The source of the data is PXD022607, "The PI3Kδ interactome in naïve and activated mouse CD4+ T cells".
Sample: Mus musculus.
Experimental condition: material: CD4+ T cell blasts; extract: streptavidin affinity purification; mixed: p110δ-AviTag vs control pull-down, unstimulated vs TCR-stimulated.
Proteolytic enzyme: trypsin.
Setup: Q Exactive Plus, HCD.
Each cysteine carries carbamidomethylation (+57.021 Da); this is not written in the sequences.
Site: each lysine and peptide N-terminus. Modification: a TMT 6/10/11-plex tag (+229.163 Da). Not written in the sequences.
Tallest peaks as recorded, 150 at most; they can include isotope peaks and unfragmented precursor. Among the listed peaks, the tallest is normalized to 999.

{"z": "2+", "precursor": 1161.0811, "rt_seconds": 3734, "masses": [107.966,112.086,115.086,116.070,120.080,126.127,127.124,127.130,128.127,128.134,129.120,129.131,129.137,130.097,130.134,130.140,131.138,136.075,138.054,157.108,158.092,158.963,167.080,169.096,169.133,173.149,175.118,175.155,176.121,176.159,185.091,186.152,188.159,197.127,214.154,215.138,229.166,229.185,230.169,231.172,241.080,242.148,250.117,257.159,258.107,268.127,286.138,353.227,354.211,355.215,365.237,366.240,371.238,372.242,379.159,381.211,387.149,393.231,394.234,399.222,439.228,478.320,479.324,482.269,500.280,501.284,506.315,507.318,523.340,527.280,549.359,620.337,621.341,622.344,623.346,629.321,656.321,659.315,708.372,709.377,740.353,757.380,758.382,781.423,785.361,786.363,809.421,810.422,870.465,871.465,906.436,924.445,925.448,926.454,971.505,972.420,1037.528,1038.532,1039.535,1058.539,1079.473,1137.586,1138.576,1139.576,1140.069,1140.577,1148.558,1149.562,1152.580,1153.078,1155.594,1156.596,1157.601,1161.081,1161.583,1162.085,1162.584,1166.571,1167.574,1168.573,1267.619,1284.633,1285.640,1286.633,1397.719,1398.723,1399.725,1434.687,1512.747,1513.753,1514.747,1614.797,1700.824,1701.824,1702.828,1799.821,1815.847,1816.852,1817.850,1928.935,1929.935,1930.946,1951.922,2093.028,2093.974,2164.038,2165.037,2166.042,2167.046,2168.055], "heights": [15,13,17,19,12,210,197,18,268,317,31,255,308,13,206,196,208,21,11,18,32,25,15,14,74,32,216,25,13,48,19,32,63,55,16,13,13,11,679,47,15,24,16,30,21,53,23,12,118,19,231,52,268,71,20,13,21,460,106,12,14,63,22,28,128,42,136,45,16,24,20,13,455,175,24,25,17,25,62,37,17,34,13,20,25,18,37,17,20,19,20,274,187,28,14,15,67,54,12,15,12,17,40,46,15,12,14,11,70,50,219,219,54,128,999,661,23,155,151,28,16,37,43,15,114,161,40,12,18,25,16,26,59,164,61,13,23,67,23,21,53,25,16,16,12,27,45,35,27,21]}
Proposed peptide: YIDSTDLEPSTLQEEPVR, probability 0.99
Precursor mass error: -6.9 ppm
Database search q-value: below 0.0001
Protein match: CTP synthase 1 (Ctps1, P70698)
Measured neutral mass: 2320.148 Da
Interpreted peaks: {"112.086": "Imm-R-NH3", "126.127": "reporter", "127.124": "reporter", "127.130": "reporter", "128.127": "reporter", "128.134": "reporter", "129.131": "reporter", "129.137": "reporter", "130.134": "reporter", "130.140": "reporter", "131.138": "reporter", "136.075": "Imm-Y", "157.108": "y1-H2O", "158.092": "y1-NH3", "167.080": "internal-PS-H2O", "169.133": "internal-PV-CO", "175.118": "y1", "176.121": "y1 iso1", "185.091": "internal-PS", "197.127": "internal-PV", "214.154": "internal-LQ-CO", "215.138": "internal-TL", "230.169": "tag ion", "231.172": "tag ion iso1", "242.148": "internal-LQ", "257.159": "y2-NH3", "258.107": "internal-QE", "268.127": "internal-PST-H2O", "286.138": "internal-PST", "353.227": "y3-H2O", "354.211": "y3-NH3", "355.215": "y3-NH3 iso1", "365.237": "a1", "366.240": "a1 iso1", "371.238": "y3", "372.242": "y3 iso1", "387.149": "internal-QEE", "393.231": "b1", "394.234": "b1 iso1", "399.222": "internal-PSTL", "478.320": "a2", "479.324": "a2 iso1", "482.269": "y4-H2O", "500.280": "y4", "501.284": "y4 iso1", "506.315": "b2", "507.318": "b2 iso1", "527.280": "internal-PSTLQ", "621.341": "b3", "622.344": "b3 iso1", "623.346": "b3 iso2", "629.321": "y5", "656.321": "internal-PSTLQE", "708.372": "b4", "709.377": "b4 iso1", "740.353": "y6-NH3", "757.380": "y6", "758.382": "y6 iso1", "781.423": "a5", "809.421": "b5", "810.422": "b5 iso1", "870.465": "y7", "871.465": "y7 iso1", "906.436": "b6-H2O", "924.445": "b6", "925.448": "b6 iso1", "926.454": "b6 iso2", "971.505": "y8", "1037.528": "b7", "1038.532": "b7 iso1", "1039.535": "b7 iso2", "1058.539": "y9", "1137.586": "y10-H2O", "1138.576": "y10-NH3", "1139.576": "y10-NH3 iso1", "1140.577": "y10-NH3 iso2", "1148.558": "b8-H2O", "1149.562": "b8-H2O iso1", "1155.594": "y10", "1156.596": "y10 iso1", "1157.601": "y10 iso2", "1161.081": "precursor++", "1166.571": "b8", "1167.574": "b8 iso1", "1168.573": "b8 iso2", "1267.619": "y11-NH3", "1284.633": "y11", "1285.640": "y11 iso1", "1286.633": "y11 iso2", "1397.719": "y12", "1398.723": "y12 iso1", "1399.725": "y12 iso2", "1512.747": "y13", "1513.753": "y13 iso1", "1514.747": "y13 iso2", "1700.824": "y15", "1815.847": "y16", "1928.935": "y17"}